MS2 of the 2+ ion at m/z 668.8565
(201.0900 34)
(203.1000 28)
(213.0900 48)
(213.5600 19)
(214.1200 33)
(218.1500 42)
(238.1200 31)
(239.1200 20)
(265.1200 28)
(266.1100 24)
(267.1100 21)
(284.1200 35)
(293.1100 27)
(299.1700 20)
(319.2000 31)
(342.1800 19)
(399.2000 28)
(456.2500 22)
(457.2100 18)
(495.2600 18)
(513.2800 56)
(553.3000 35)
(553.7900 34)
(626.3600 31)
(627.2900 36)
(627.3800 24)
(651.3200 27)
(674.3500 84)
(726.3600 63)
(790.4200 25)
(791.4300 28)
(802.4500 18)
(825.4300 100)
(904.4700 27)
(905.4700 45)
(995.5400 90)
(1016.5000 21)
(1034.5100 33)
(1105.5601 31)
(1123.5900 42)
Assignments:
214.1200 → b(2)
299.1700 → internal QGI
342.1800 → b(3)
399.2000 → b(4)
495.2600 → b(5)-NH3
553.3000 → b(11)^2+
553.7900 → y(11)-NH3^2+
627.2900 → y(6)
726.3600 → y(7)
825.4300 → y(8)
995.5400 → y(10)
1105.5601 → b(11)
1123.5900 → y(11)
Proposed peptide: NVQGIVVSNHGGR
Confidence: high, 99%
Modifications: none; Theoretical neutral mass: 1335.7007 Da; Mass error: -1.7 ppm; Share of listed intensity explained: 39%; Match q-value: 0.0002; Source protein: 2-Hydroxyacid oxidase 2 (Hao2, Q07523); Taxon: Rattus norvegicus; Neutral mass: 1335.698 Da

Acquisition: Taxon: Rattus norvegicus. Proteolysis: trypsin. The instrument in this experiment was Q Exactive HF-X.